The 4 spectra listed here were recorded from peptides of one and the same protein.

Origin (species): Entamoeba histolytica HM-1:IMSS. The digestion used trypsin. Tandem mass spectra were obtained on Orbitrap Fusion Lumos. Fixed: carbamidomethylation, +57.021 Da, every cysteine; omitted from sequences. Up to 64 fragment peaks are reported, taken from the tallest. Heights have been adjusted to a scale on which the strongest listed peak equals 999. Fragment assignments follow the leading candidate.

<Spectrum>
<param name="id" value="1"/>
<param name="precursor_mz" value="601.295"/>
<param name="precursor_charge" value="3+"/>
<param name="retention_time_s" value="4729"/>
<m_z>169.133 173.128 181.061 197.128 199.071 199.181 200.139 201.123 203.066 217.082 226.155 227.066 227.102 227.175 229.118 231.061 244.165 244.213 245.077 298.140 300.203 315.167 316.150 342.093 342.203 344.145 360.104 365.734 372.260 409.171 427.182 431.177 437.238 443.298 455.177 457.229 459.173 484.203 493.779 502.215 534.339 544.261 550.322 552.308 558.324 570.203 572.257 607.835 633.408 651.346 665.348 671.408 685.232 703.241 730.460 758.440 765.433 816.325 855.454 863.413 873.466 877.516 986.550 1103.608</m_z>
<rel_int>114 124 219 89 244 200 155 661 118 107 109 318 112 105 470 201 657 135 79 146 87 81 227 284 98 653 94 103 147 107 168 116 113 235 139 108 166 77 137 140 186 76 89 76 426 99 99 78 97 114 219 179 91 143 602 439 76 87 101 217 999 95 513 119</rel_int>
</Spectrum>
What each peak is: 244.165 [y2+] | 372.260 [y3+] | 443.298 [y4+] | 558.324 [y5+] | 671.408 [y6+] | 758.440 [y7+] | 873.466 [y8+] | 437.238 [y8++] | 986.550 [y9+] | 493.779 [y9++] | 550.322 [y10++] | 607.835 [y11++] | 665.348 [y12++] | 245.077 [b2+] | 360.104 [b3+] | 703.241 [b6+] | 816.325 [b7+] | 226.155 [y2-H2O+] | 855.454 [y8-H2O+] | 227.066 [b2-H2O+] | 342.093 [b3-H2O+] | 455.177 [b4-H2O+] | 570.203 [b5-H2O+] | 685.232 [b6-H2O+] | 217.082 [a2+] | 173.128 [internal-SL-CO] | 199.181 [internal-LL-CO] | 200.139 [internal-AK] | 201.123 [internal-SL] | 203.066 [internal-DS] | 227.175 [internal-LL] | 229.118 [internal-DL] | 231.061 [internal-DD] | 298.140 [internal-LDS-H2O] | 315.167 [internal-DAK] | 316.150 [internal-LDS] | 342.203 [internal-DLL] | 344.145 [internal-DDL] | 431.177 [internal-DSLD] | 457.229 [internal-LDDL] | 459.173 [internal-DDLD]
Plausible peptides:
1. EDDLDDLLDSLDAKPK, probability 0.99

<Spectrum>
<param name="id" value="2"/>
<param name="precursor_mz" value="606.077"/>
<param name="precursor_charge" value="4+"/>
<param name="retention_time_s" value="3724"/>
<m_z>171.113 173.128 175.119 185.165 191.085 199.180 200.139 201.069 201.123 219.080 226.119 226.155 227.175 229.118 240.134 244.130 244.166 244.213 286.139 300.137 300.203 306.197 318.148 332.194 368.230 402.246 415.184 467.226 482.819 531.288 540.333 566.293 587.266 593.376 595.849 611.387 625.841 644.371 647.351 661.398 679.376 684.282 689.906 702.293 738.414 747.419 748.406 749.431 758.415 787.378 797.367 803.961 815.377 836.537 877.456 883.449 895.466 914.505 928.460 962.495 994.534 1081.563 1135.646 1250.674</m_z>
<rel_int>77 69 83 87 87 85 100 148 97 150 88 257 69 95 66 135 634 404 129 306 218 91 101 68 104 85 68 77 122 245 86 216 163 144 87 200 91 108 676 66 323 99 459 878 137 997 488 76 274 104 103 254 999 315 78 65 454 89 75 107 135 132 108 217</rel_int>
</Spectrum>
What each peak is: 244.166 [y2+] | 611.387 [y6+] | 306.197 [y6++] | 836.537 [y8+] | 482.819 [y9++] | 540.333 [y10++] | 661.398 [y12++] | 689.906 [y13++] | 747.419 [y14++] | 803.961 [y15++] | 244.130 [b2+] | 587.266 [b5+] | 702.293 [b6+] | 815.377 [b7+] | 928.460 [b8+] | 226.155 [y2-H2O+] | 595.849 [y11-H2O++] | 738.414 [y14-H2O++] | 226.119 [b2-H2O+] | 684.282 [b6-H2O+] | 797.367 [b7-H2O+] | 787.378 [a7+] | 171.113 [internal-GL] | 199.180 [internal-LL-CO] | 200.139 [internal-AK] | 201.123 [internal-DL-CO] | 227.175 [internal-LL] | 229.118 [internal-DL] | 240.134 [internal-PAA] | 286.139 [internal-LDG] | 368.230 [internal-KPAA] | 415.184 [internal-DGLE] | 593.376 [internal-PKPAAK]
Plausible peptides:
1. KDDLDDLLDGLEDKPKPAAKPK, probability 0.99
Another precursor seems to contribute: TEHVVIPEGVNIEINR, charge 3, m/z 607.00; its peaks: 175.119 [y1+] | 402.246 [y3+] | 467.226 [b4+] | 531.288 [y4+] | 566.293 [b5+] | 644.371 [y5+] | 679.376 [b6+] | 758.415 [y6+] | 914.505 [y8+] | 962.495 [b9+]

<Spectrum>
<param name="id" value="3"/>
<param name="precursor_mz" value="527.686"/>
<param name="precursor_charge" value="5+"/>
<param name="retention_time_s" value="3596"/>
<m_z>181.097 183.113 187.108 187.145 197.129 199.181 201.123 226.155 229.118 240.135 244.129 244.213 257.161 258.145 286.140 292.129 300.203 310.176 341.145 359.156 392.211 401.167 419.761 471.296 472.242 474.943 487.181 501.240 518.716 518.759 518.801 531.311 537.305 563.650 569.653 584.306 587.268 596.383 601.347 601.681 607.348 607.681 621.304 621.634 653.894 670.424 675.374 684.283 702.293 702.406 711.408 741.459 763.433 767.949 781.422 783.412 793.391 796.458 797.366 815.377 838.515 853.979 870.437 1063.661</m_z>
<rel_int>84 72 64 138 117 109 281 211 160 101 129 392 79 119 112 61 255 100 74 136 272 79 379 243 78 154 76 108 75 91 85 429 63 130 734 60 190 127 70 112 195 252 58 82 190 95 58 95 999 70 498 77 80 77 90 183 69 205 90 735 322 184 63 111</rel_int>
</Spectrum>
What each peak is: 471.296 [y4+] | 670.424 [y6+] | 741.459 [y7+] | 838.515 [y8+] | 419.761 [y8++] | 1063.661 [y10+] | 596.383 [y11++] | 653.894 [y12++] | 711.408 [y13++] | 767.949 [y14++] | 796.458 [y15++] | 531.311 [y15+++] | 853.979 [y16++] | 569.653 [y16+++] | 607.348 [y17+++] | 244.129 [b2+] | 359.156 [b3+] | 472.242 [b4+] | 587.268 [b5+] | 702.293 [b6+] | 815.377 [b7+] | 257.161 [y2-H2O+] | 258.145 [y2-NH3+] | 702.406 [y13-H2O++] | 341.145 [b3-H2O+] | 684.283 [b6-H2O+] | 797.366 [b7-H2O+] | 197.129 [internal-PV] | 201.123 [internal-DL-CO] | 226.155 [internal-KP] | 229.118 [internal-DL] | 240.135 [internal-PAA] | 286.140 [internal-LDG] | 401.167 [internal-DGLD] | 607.681 [y17+++ 13C]
Plausible peptides:
1. KDDLDDLLDGLDDKPKPAAKPVQK, probability 0.98

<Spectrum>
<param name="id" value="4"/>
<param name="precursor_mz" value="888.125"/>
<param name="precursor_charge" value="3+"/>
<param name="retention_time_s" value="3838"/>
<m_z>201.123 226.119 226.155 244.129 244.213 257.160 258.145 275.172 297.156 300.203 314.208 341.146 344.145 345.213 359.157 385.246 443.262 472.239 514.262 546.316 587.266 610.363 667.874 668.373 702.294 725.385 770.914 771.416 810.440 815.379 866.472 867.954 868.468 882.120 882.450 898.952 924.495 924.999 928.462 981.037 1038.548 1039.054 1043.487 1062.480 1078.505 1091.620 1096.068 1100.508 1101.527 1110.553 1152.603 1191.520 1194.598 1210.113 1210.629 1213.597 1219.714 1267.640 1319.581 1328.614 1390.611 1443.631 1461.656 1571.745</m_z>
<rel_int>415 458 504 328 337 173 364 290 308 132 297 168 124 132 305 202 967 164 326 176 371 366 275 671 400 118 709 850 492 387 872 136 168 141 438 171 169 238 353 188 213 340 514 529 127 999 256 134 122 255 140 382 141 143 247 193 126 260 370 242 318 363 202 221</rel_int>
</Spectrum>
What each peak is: 275.172 [y2+] | 443.262 [y4+] | 668.373 [y6+] | 866.472 [y8+] | 1091.620 [y10+] | 546.316 [y10++] | 1219.714 [y11+] | 610.363 [y11++] | 667.874 [y12++] | 725.385 [y13++] | 810.440 [y15++] | 867.954 [y16++] | 924.495 [y17++] | 981.037 [y18++] | 1038.548 [y19++] | 1096.068 [y20++] | 1152.603 [y21++] | 1210.113 [y22++] | 1267.640 [y23++] | 244.129 [b2+] | 359.157 [b3+] | 472.239 [b4+] | 587.266 [b5+] | 702.294 [b6+] | 815.379 [b7+] | 928.462 [b8+] | 1043.487 [b9+] | 1100.508 [b10+] | 1213.597 [b11+] | 1328.614 [b12+] | 1571.745 [b14+] | 898.952 [b16++] | 1110.553 [b20++] | 1194.598 [b22++] | 257.160 [y2-H2O+] | 258.145 [y2-NH3+] | 226.119 [b2-H2O+] | 341.146 [b3-H2O+] | 882.120 [precursor-H2O+++] | 882.450 [precursor-NH3+++] | 226.155 [internal-KP] | 297.156 [internal-QPA] | 344.145 [internal-DDL] | 924.999 [y17++ 13C] | 1039.054 [y19++ 13C]
Plausible peptides:
1. KDDLDDLLDGLDDKPKPTPQPAQK, probability 0.99

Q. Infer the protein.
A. LIM zinc finger domain containing protein (EHI_022960, C4LUK9).

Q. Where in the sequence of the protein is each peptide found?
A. EDDLDDLLDSLDAKPK (49-64), KDDLDDLLDGLDDKPKPTPQPAQK (101-124), KDDLDDLLDGLDDKPKPAAKPVQK (125-148), KDDLDDLLDGLEDKPKPAAKPK (173-194).

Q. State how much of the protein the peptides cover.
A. covered=86; length=470 residues; coverage=18%